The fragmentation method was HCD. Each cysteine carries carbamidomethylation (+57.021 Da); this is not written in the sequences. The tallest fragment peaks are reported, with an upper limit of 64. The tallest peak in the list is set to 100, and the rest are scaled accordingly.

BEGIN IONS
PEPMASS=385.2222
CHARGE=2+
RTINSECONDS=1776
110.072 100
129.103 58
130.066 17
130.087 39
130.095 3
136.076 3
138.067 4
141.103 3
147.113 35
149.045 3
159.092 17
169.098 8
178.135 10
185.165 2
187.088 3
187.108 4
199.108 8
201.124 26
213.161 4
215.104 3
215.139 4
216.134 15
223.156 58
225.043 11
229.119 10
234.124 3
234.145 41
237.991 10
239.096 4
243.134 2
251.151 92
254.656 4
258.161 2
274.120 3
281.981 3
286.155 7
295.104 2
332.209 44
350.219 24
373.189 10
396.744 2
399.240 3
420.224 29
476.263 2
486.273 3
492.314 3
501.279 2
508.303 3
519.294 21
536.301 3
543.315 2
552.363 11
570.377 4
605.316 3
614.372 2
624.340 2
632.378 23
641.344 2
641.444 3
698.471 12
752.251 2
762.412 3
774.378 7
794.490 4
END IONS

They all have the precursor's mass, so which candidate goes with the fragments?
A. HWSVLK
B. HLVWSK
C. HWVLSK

Best fit: B

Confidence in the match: 0.98
Assigned peaks:
  147.113 y1
  234.145 y2
  420.224 y3
  519.294 y4
  632.378 y5
  251.151 b2
  350.219 b3
  536.301 b4
  129.103 y1-H2O
  130.087 y1-NH3
  216.134 y2-H2O
  501.279 y4-H2O
  614.372 y5-H2O
  332.209 b3-H2O
  605.316 b5-H2O
  223.156 a2
  508.303 a4
  185.165 int LV-CO
  213.161 int LV
  258.161 int VW-CO
  274.120 int WS
  286.155 int VW
  373.189 int VWS
  399.240 int LVW
  486.273 int LVWS
  110.072 immonium H
  159.092 immonium W